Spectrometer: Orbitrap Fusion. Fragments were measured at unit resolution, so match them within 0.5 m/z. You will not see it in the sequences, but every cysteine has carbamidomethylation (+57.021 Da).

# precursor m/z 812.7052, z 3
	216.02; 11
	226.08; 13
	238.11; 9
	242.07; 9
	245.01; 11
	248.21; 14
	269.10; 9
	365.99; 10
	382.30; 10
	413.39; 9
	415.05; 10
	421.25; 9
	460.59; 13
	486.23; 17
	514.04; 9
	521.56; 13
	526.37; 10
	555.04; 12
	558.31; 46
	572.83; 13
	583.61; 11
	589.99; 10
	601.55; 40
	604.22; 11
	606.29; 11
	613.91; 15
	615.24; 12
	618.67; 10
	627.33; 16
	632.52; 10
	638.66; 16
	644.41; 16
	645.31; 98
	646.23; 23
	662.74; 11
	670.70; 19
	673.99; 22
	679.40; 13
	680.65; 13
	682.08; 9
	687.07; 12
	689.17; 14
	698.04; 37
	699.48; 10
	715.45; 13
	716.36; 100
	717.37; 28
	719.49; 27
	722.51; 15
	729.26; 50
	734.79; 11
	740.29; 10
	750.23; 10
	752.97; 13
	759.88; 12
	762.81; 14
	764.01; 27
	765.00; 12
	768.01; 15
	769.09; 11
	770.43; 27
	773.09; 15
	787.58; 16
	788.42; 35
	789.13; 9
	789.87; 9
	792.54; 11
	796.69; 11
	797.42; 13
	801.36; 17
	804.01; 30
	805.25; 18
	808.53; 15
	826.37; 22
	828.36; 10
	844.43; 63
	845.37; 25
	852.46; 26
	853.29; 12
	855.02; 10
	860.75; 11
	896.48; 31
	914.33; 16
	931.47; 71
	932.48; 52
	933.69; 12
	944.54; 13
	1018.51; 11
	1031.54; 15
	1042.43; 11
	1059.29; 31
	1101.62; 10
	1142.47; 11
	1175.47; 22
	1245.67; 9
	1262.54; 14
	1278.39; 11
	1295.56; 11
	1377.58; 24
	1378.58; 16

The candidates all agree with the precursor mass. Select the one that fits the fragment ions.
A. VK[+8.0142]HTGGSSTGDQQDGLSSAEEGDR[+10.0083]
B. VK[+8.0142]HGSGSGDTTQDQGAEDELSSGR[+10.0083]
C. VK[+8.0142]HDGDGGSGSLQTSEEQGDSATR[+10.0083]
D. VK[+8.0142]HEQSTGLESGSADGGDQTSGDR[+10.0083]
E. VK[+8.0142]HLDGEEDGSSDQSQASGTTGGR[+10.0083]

Option: E; peptide: VK[+8.0142]HLDGEEDGSSDQSQASGTTGGR[+10.0083]. Number of matched b and y ions: 11 for A, 6 for B, 7 for C, 7 for D and 20 for E.

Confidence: 0.99
Ions assigned: 242.07: y2; 558.31: y6; 601.55: b5; 627.33: y7-H2O or b18+++; 645.31: y7; 646.23: y7 isotope; 716.36: y8; 717.37: y8 isotope; 770.43: b7-NH3; 826.37: y9-H2O; 844.43: y9; 845.37: y9 isotope; 896.48: b17++; 931.47: y10; 932.48: y10 isotope; 1031.54: b9; 1175.47: b11; 1262.54: b12; 1377.58: b13; 1378.58: b13 isotope